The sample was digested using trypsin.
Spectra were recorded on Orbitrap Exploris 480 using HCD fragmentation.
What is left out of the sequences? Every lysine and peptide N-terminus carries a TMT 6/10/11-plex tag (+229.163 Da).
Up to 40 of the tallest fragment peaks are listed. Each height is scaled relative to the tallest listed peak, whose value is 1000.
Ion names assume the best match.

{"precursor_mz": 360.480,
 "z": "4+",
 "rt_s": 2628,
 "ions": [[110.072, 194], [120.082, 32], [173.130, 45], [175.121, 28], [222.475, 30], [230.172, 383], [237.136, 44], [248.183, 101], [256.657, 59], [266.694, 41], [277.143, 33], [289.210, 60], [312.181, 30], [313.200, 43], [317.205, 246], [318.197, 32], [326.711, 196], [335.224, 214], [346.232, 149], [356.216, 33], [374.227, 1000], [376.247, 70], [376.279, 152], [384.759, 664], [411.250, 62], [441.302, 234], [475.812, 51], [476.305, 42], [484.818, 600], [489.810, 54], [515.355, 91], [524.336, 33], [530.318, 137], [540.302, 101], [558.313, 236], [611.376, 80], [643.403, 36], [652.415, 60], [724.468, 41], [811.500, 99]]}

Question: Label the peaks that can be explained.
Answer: y1 +K (376.279), y2^2+ +R (266.694), y3^2+ +H (335.224), y4^2+ +V (384.759), y5^2+ +I (441.302), y6^2+ +S (484.818), b1 +S (317.205), b2 +G (374.227), b4 +PS (558.313), y2-17 (515.355), y3-17 (652.415), y3-17^2+ (326.711), y4-17^2+ (376.247), y6-18^2+ (475.812), y6-17^2+ (476.305), y7-18^2+ (524.336), b2-18 (356.216), b4-18 (540.302), a1 (289.210), a2 (346.232), a4 (530.318), int(VH) (237.136), imm(H) (110.072), intact tag (230.172)

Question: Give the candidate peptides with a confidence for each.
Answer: SGPSIVHRK (confidence 99%)

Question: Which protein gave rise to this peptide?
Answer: Actin, cytoplasmic 2 (ACTG1, P63261), residues 365 to 373 (not unique: other genes encoding it, 6).

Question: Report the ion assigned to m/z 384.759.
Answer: You are looking at y4^2+ at m/z 384.759, which corresponds to the last 4 residues (VHRK), charge 2+.

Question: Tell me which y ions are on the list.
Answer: y1, y2, y3, y4, y5 and y6.

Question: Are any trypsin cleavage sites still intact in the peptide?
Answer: 1 left uncut: after R8.